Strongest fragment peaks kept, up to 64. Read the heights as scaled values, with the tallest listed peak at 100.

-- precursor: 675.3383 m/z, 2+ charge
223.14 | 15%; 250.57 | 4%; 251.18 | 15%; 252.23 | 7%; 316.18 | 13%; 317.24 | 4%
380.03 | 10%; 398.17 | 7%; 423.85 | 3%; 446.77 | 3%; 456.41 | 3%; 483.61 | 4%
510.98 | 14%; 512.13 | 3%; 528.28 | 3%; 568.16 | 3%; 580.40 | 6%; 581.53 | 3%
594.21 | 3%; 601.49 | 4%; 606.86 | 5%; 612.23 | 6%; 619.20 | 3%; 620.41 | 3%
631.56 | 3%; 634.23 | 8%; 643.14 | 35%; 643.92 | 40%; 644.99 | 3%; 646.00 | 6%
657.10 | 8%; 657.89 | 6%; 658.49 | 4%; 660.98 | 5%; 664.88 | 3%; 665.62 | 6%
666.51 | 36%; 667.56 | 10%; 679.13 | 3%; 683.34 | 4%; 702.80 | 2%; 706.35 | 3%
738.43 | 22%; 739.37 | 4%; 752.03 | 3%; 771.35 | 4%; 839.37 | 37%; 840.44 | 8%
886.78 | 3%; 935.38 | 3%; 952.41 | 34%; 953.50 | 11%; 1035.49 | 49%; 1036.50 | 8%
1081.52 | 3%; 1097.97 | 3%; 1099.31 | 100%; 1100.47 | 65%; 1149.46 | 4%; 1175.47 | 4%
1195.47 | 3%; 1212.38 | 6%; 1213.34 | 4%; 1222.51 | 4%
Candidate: HIM(+15.99)ITASGSNFR
Est. probability: 0.99
Modified residues: oxidation on M3 | Precursor error: +4.6 ppm | Share of listed intensity explained: 59% | Backbone bonds with an ion: 8 of 11 | From protein: L-rhamnulose 1-phosphate aldolase (C8U37_110109, A0A2T5IK56) | Position in protein: 67-78 | Species: Trichococcus patagoniensis
Annotation:
- a2, 223.14
- b2, 251.18
- b3-H2O, 380.03
- b3, 398.17
- b4, 510.98
- b4 M+1, 512.13
- y5, 580.40
- y5 M+1, 581.53
- b5-H2O, 594.21
- y11++, 606.86
- b5, 612.23
- parent-H2O++, 666.51
- b6, 683.34
- y7, 738.43
- y7 M+1, 739.37
- y8, 839.37
- y8 M+1, 840.44
- y9-NH3, 935.38
- y9, 952.41
- y9 M+1, 953.50
- y10-H2O, 1081.52
- y10, 1099.31
- y10 M+1, 1100.47
- b11, 1175.47
- y11-NH3, 1195.47

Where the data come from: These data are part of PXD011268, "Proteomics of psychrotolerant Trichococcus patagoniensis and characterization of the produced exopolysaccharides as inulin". Derived from Trichococcus patagoniensis. Sample conditions: strain: DSM 18806T; material: cells; treatment: growth at 30 °C; extract: French press lysate, in-gel tryptic digest; fraction: gel slice c. Cleavage enzyme: trypsin. Acquisition: CID on LTQ Orbitrap. Fragment masses are of low resolution, good to about 0.5 m/z.